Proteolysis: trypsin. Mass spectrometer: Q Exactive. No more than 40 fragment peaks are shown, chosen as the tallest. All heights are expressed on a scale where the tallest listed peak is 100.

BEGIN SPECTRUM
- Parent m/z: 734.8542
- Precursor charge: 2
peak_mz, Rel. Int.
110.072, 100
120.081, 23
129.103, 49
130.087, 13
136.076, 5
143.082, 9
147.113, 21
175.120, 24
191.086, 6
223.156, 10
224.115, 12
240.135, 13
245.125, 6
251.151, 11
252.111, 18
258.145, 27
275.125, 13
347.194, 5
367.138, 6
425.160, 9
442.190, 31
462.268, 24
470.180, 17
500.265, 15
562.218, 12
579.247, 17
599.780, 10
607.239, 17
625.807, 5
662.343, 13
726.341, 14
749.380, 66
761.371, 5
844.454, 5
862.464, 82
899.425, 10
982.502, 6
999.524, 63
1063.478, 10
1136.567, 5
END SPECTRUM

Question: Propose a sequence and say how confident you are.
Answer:
#1 SMNHHLSAESLSR [almost certain, 99%]

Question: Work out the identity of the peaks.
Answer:
110.072  Imm-H
175.120  y1
191.086  a2
223.156  HL-CO internal
224.115  NH-CO internal
245.125  y2-NH3
251.151  HL internal
252.111  NH internal
275.125  HH internal
442.190  a4
462.268  y4
470.180  b4
500.265  y9²⁺
579.247  a5
607.239  b5
625.807  y11²⁺
662.343  y6
726.341  prec-NH3²⁺
749.380  y7
844.454  y8-H2O
862.464  y8
982.502  y9-NH3
999.524  y9
1136.567  y10